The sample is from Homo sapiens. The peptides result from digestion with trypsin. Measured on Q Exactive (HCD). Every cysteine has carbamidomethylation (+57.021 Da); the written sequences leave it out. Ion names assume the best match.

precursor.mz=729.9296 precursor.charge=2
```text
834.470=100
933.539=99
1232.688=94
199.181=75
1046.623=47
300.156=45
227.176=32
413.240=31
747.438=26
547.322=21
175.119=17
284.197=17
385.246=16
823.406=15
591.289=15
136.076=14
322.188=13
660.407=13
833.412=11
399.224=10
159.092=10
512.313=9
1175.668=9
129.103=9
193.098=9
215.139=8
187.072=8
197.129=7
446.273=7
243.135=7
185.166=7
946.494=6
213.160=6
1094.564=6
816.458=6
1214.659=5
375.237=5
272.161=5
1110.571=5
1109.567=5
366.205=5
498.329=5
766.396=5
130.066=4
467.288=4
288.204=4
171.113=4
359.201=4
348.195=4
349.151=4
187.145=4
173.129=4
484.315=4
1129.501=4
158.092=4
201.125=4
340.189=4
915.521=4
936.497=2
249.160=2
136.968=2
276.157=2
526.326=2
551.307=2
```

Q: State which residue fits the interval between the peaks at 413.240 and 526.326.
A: With a residue mass of 113.084, leucine or isoleucine (L/I) matches the gap of 113.086.

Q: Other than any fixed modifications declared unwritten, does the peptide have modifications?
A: Yes. Modification(s): deamidation on Q4.

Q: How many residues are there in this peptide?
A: 14 residues long.

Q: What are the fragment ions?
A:
ion	m/z
y1-NH3	158.092
internal IG	171.113
internal SI-CO	173.129
y1	175.119
internal IV-CO	185.166
internal GQ[+0.9840]	187.072
internal IT-CO	187.145
internal IT-H2O	197.129
a2	199.181
internal SI	201.125
internal IV	213.160
internal IT	215.139
b2	227.176
internal Q[+0.9840]I	243.135
internal ASL	272.161
b3	284.197
y2	288.204
internal IGQ[+0.9840]	300.156
y3	375.237
a4	385.246
internal GQ[+0.9840]IV	399.224
b4	413.240
y4	446.273
a5	498.329
b5	526.326
y5	547.322
y6	660.407
y7	747.438
y8-H2O	816.458
y8	834.470
y9-H2O	915.521
y9	933.539
y10	1046.623
y11	1175.668
y12	1232.688

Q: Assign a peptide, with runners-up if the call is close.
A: LIGQ[+0.9840]IVSSITASLR
Reliability: 0.99
Alternative assignments: none close